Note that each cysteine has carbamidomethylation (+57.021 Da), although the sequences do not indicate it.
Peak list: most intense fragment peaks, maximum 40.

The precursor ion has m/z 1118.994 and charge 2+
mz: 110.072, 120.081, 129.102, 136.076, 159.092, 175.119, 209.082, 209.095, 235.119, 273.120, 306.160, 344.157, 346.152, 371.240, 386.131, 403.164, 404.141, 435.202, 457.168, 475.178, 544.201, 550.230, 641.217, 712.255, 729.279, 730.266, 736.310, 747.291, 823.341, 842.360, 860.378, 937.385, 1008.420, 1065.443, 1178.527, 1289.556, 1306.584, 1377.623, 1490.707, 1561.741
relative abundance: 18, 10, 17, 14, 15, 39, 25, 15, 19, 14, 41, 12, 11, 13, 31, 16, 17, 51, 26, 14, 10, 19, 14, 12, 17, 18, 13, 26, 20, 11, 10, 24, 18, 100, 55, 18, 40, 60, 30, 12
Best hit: SGSGDASNALAQLGANSWDEMR, near certain, 99%
Modified residues: none; Elemental formula: C90H141N29O36S; Explained intensity: 80%; Backbone bonds with an ion: 16 of 21; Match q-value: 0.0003; Residues the ladder does not order: S1-D5, S7-N8
Matched peaks: 175.119 = y1, 306.160 = y2, 435.202 = y3, 550.230 = y4, 736.310 = y5, 823.341 = y6, 937.385 = y7, 1008.420 = y8, 1065.443 = y9, 1178.527 = y10, 1306.584 = y11, 1377.623 = y12, 1490.707 = y13, 1561.741 = y14, 404.141 = b5, 475.178 = b6, 747.291 = b9, 860.378 = b10, 1289.556 = y11-NH3, 386.131 = b5-H2O, 457.168 = b6-H2O, 544.201 = b7-H2O, 729.279 = b9-H2O, 730.266 = b9-NH3, 842.360 = b10-H2O, 273.120 = internal ASN, 344.157 = internal ASNA, 159.092 = imm. W

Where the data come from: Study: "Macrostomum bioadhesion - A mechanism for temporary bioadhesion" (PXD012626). The sample is from Macrostomum lignano. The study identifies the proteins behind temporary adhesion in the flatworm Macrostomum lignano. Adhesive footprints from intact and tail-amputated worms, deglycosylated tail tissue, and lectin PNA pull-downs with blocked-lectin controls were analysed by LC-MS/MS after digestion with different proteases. The sample: strain: DV1. Proteins were subjected to digestion with trypsin. These are HCD spectra acquired on Q Exactive.